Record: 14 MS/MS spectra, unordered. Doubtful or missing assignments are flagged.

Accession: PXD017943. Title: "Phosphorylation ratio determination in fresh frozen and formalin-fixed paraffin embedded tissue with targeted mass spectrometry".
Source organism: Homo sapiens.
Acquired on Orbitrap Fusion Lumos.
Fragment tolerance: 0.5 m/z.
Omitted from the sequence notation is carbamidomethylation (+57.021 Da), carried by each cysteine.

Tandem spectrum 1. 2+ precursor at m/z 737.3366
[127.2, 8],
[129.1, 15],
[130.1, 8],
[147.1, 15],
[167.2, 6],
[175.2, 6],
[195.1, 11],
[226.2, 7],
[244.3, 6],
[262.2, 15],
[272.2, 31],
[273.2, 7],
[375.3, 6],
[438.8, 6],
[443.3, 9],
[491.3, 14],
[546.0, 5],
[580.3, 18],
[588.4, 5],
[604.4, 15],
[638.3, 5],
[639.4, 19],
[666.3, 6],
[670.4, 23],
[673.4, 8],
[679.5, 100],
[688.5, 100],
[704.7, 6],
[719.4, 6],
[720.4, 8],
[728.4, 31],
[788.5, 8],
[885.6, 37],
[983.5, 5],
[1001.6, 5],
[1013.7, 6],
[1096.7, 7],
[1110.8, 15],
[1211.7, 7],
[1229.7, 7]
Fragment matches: 147.1 is y1, 262.2 is y2, 375.3 is y3, 720.4 is y6, 438.8 is y7^2, 546.0 is y9^2, 129.1 is y1-H2O, 244.3 is y2-H2O, 1001.6 is b9-H3PO4, 1229.7 is b11-H3PO4, 580.3 is y10-H3PO4^2 or b5-H2O, 688.5 is prec-H3PO4^2, 728.4 is prec-H2O^2
Call: ESS[+79.9663]VDRPTFLDK (more likely than not, 75%); else ES[+79.9663]SVDRPTFLDK (less likely, 25%)
The fragments leave the site open.
Source protein: Trinucleotide repeat-containing gene 6C protein (TNRC6C, Q9HCJ0)
Organism: Homo sapiens

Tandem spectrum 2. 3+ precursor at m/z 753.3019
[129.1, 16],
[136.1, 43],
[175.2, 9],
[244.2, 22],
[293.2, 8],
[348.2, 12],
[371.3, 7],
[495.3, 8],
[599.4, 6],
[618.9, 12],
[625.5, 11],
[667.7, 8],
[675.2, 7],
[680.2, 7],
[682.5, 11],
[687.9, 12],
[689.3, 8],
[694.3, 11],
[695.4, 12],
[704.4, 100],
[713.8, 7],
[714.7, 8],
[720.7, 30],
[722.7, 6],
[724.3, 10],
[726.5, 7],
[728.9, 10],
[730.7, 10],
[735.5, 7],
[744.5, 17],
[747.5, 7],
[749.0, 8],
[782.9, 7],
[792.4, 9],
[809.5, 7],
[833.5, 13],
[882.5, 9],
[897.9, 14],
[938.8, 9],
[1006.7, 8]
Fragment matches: 371.3 is y3, 809.5 is y7, 667.7 is y11^2, 724.3 is y12^2, 882.5 is y15^2, 495.3 is b4, 129.1 is y1-H2O, 792.4 is y7-NH3, 618.9 is y11-H3PO4^2, 675.2 is y12-H3PO4^2, 782.9 is y14-H3PO4^2, 833.5 is y15-H3PO4^2, 897.9 is y16-H3PO4^2, 348.2 is b3-H2O, 175.2 is a2, 938.8 is b17-H3PO4^2 or y16-NH3^2, 720.7 is prec-H3PO4^3, 747.5 is prec-H2O^3, 136.1 is imm(Y)
Call: DSYETSQLDDQS[+79.9663]AETHSHK (about even, 45%); else DSYETSQLDDQSAET[+79.9663]HSHK (less likely, 35%); else DSYETSQLDDQSAETHS[+79.9663]HK (less likely, 20%)
The fragments leave the site open.
Source protein: Osteopontin (SPP1, P10451)
Organism: Homo sapiens

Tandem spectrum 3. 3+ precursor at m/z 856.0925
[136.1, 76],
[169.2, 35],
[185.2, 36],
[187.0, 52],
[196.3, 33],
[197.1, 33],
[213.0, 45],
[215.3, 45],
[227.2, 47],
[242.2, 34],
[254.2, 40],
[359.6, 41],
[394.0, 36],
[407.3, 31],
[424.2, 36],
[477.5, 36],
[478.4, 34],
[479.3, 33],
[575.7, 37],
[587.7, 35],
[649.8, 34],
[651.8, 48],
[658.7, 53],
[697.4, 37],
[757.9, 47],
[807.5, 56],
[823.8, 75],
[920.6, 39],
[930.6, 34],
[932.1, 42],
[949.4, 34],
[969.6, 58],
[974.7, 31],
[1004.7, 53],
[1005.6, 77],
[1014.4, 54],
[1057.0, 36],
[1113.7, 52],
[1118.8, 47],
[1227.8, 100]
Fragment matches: nothing assigned
Call: unknown

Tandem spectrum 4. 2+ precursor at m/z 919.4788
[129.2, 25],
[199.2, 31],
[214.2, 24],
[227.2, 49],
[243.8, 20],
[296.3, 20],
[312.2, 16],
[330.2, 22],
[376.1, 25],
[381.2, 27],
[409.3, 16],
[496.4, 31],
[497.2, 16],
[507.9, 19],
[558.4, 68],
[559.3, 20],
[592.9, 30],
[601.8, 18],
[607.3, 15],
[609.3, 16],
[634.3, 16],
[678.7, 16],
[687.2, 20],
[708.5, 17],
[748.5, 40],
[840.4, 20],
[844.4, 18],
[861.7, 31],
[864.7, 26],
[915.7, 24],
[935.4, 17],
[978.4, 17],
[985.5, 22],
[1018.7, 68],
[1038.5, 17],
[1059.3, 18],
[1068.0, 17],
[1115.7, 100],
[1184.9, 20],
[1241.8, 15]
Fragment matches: 409.3 is y3, 496.4 is y4, 609.3 is y5, 708.5 is y6, 864.7 is y8, 1018.7 is y10, 1115.7 is y11, 558.4 is y11^2, 227.2 is b2, 1184.9 is y12-H3PO4, 592.9 is y12-H3PO4^2, 199.2 is a2, 312.2 is a3
Call: LLLDTS[+79.9663]PPGGVVLSSFR (highly likely, 90%); else LLLDT[+79.9663]SPPGGVVLSSFR (less likely, 10%)
The fragments leave the site open.
Formula: C80H133N20O27P
Source protein: Ral guanine nucleotide dissociation stimulator-like 2 (RGL2, O15211)
Organism: Homo sapiens

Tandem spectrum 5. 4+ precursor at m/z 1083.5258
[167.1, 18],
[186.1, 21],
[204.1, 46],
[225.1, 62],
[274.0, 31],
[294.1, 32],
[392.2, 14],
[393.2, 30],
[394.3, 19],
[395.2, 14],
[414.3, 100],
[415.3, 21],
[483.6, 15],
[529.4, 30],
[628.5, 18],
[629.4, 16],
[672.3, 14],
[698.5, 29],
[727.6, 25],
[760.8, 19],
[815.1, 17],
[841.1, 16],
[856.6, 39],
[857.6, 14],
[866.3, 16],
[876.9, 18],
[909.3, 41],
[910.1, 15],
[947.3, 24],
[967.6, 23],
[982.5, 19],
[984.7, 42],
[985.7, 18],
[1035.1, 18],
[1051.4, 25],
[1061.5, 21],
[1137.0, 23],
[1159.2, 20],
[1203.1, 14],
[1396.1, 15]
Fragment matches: nothing assigned
Call: unknown

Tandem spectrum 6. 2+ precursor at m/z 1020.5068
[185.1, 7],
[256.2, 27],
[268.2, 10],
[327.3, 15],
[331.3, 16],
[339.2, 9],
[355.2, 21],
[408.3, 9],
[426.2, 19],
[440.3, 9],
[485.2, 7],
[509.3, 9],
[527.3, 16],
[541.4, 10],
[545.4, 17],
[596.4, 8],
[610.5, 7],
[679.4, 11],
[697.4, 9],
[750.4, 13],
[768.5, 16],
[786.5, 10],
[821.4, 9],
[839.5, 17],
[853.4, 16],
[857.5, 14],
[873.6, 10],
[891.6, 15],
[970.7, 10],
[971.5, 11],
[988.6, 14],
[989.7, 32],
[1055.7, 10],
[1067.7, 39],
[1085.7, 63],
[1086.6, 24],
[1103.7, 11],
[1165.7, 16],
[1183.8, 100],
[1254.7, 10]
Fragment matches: 331.3 is y3, 541.4 is y5, 989.7 is y9, 1086.6 is y10, 1183.8 is y11, 1254.7 is y12, 185.1 is b2, 256.2 is b3, 355.2 is b4, 426.2 is b5, 527.3 is b6, 786.5 is b9, 857.5 is b10, 610.5 is y6-H3PO4, 891.6 is y9-H3PO4, 988.6 is y10-H3PO4, 1085.7 is y11-H3PO4, 1165.7 is y11-H2O, 408.3 is b5-H2O, 509.3 is b6-H2O, 596.4 is b7-H2O, 768.5 is b9-H2O, 839.5 is b10-H2O, 327.3 is a4, 697.4 is y7-H3PO4 or b8-H2O
Call: SPAVATSTAAPPPPSS[+79.9663]PLPSK (highly likely, 85%); else SPAVATSTAAPPPPS[+79.9663]SPLPSK (less likely, 15%)
The fragments leave the site open.
Formula: C87H143N22O32P
Source protein: Ubiquitin-associated protein 2-like (UBAP2L, Q14157)
Organism: Homo sapiens

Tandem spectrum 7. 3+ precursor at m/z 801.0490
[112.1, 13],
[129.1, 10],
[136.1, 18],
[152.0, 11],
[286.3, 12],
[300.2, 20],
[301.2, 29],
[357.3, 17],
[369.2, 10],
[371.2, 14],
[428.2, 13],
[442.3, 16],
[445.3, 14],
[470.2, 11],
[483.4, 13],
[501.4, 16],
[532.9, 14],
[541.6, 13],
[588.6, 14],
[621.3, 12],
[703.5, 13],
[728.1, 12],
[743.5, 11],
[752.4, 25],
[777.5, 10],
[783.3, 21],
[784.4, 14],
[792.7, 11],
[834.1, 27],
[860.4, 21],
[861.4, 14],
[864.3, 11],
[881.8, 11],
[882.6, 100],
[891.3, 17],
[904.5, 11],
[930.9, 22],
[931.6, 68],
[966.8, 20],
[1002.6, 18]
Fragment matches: nothing assigned
Call: none found

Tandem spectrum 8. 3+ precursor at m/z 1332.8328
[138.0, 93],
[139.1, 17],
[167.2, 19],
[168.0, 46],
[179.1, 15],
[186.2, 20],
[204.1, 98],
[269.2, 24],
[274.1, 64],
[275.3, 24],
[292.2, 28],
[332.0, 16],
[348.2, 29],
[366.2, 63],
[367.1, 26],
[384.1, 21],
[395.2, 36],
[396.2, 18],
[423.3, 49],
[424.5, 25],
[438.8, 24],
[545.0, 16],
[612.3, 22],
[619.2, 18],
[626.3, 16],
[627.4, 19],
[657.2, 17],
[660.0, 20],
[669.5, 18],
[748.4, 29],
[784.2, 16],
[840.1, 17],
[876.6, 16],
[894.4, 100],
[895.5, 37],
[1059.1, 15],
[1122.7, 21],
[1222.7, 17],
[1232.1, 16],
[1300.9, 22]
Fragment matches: nothing assigned
Call: none found

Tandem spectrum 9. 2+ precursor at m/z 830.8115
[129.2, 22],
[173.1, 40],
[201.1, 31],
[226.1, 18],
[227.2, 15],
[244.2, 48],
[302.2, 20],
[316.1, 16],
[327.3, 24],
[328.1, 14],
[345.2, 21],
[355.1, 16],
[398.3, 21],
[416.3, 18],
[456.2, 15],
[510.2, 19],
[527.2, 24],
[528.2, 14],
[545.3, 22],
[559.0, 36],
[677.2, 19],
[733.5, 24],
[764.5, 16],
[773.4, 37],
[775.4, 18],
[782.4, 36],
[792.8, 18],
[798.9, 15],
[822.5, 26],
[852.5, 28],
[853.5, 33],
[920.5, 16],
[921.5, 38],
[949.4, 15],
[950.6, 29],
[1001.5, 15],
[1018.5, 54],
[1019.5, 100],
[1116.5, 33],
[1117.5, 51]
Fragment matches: 244.2 is y2, 852.5 is y7, 1019.5 is y8, 510.2 is y8^2, 1116.5 is y9, 559.0 is y9^2, 201.1 is b2, 316.1 is b3, 545.3 is b6, 129.2 is y1-H2O, 327.3 is y3-H2O, 921.5 is y8-H3PO4, 1018.5 is y9-H3PO4, 355.1 is b4-H2O, 527.2 is b6-H2O, 173.1 is a2, 416.3 is a5, 345.2 is a4 or y3
Call: AEDGATPS[+79.9663]PS[+79.9663]NETPK (highly likely, 90%); else AEDGATPS[+79.9663]PSNET[+79.9663]PK (less likely, 5%)
The fragments leave the site open.
Formula: C61H99N17O33P2
Source protein: Myristoylated alanine-rich C-kinase substrate (MARCKS, P29966)
Organism: Homo sapiens

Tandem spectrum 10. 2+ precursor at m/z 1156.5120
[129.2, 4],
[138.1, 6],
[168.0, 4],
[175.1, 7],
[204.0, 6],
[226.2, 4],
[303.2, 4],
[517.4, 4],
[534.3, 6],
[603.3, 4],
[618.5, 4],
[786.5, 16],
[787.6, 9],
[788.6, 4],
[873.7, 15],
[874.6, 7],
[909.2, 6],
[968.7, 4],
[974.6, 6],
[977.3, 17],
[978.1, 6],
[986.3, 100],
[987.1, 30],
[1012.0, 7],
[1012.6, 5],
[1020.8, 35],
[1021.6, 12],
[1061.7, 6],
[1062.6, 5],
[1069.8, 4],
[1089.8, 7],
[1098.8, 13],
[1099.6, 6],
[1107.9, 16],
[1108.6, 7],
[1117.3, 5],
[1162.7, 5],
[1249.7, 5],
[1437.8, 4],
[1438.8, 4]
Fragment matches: 303.2 is y2, 517.4 is y4, 618.5 is y5, 786.5 is y7, 974.6 is y9, 1061.7 is y10, 1162.7 is y11, 1249.7 is y12, 1437.8 is y14, 909.2 is y19^2, 986.3 is y21^2, 977.3 is y21-H2O^2, 873.7 is y8 or y18^2, 1020.8 is b23-H3PO4^2 or y22-H3PO4^2, 1107.9 is prec-H3PO4^2, 787.6 is y7 isotope, 1062.6 is y10 isotope, 1438.8 is y14 isotope
Call: SSS[+79.9663]PGAGGGHSTSTSTSPATTLQR (more likely than not, 70%); else S[+79.9663]SSPGAGGGHSTSTSTSPATTLQR (less likely, 20%); else SS[+79.9663]SPGAGGGHSTSTSTSPATTLQR (less likely, 5%)
The fragments leave the site open.
Source protein: IQ motif and SEC7 domain-containing protein 2 (IQSEC2, Q5JU85)
Organism: Homo sapiens

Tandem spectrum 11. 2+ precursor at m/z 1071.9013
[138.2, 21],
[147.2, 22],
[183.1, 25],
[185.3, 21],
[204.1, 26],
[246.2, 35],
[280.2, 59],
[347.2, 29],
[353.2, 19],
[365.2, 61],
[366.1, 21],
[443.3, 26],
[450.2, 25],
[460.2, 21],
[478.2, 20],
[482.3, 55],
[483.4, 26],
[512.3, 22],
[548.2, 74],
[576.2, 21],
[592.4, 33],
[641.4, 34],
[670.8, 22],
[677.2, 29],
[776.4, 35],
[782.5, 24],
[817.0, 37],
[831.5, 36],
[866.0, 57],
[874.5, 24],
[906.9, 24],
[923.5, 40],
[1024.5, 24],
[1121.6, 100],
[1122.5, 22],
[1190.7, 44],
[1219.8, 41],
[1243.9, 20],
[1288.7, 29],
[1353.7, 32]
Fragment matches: 147.2 is y1, 246.2 is y2, 874.5 is y8, 1219.8 is y11, 776.4 is y8-H3PO4, 1121.6 is y11-H3PO4, 1288.7 is y12-H3PO4, 831.5 is y15-H3PO4^2, 576.2 is b5-H2O, 923.5 is b8-H3PO4 or y9-H3PO4, 1024.5 is b9-H3PO4 or y10-H3PO4
Call: ESS[+79.9663]PLYS[+79.9663]PTFSDSTS[+79.9663]AVK (less likely, 30%); else ESS[+79.9663]PLYS[+79.9663]PTFSDS[+79.9663]TSAVK (less likely, 20%); else ESS[+79.9663]PLYS[+79.9663]PTFSDST[+79.9663]SAVK (less likely, 20%); else ES[+79.9663]S[+79.9663]PLYSPTFSDSTS[+79.9663]AVK (less likely, 5%)
The fragments leave the site open.

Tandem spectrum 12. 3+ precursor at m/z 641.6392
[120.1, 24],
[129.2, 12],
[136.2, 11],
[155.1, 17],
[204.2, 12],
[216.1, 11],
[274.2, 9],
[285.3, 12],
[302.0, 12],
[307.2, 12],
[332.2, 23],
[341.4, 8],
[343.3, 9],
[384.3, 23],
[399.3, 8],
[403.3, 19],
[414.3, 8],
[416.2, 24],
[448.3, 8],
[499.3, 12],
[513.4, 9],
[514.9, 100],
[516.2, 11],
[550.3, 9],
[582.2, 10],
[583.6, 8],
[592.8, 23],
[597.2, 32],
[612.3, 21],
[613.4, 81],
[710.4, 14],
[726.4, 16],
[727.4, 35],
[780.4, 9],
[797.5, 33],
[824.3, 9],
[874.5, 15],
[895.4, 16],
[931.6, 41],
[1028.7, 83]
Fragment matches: 204.2 is y2, 332.2 is y4, 403.3 is y5, 613.4 is y7, 727.4 is y8, 874.5 is y9, 931.6 is y10, 1028.7 is y11, 514.9 is y11^2, 216.1 is b2, 597.2 is b5, 824.3 is b7, 895.4 is b8, 285.3 is b3-H3PO4, 384.3 is b4-H3PO4, 612.3 is b6-H3PO4, 726.4 is b7-H3PO4, 797.5 is b8-H3PO4, 499.3 is b5-H3PO4 or y6-NH3, 516.2 is y6 or b10-H2O^2, 710.4 is b6 or y8-NH3, 120.1 is imm(F)
Call: SQS[+79.9663]VDINAPGFNPLAGAGK (more likely than not, 70%); else S[+79.9663]QSVDINAPGFNPLAGAGK (less likely, 25%)
The fragments leave the site open.
Source protein: Oxidation resistance protein 1 (OXR1, Q8N573)
Organism: Homo sapiens

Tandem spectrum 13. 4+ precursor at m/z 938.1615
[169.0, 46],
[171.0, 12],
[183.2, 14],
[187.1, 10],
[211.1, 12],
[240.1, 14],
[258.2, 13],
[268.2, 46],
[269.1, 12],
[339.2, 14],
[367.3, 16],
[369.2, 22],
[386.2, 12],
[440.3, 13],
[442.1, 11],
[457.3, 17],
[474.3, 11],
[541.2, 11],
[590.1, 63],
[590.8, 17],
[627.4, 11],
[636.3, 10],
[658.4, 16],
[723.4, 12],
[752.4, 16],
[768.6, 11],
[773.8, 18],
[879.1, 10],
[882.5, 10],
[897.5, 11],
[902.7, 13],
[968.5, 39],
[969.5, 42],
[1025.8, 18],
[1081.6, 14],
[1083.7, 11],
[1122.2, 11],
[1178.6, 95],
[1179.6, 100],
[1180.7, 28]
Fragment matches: nothing assigned
Call: unidentified

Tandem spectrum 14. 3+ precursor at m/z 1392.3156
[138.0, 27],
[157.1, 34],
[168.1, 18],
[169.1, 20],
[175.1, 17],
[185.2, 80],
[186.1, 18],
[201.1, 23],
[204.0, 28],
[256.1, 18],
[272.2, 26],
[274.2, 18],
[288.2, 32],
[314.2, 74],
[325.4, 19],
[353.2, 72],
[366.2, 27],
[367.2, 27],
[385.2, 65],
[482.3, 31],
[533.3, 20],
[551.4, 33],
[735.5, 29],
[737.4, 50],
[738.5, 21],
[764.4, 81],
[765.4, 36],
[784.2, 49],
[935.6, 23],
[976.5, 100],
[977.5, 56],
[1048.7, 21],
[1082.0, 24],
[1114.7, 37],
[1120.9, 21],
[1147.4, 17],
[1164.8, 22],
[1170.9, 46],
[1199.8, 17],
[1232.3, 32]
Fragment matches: nothing assigned
Call: no reliable match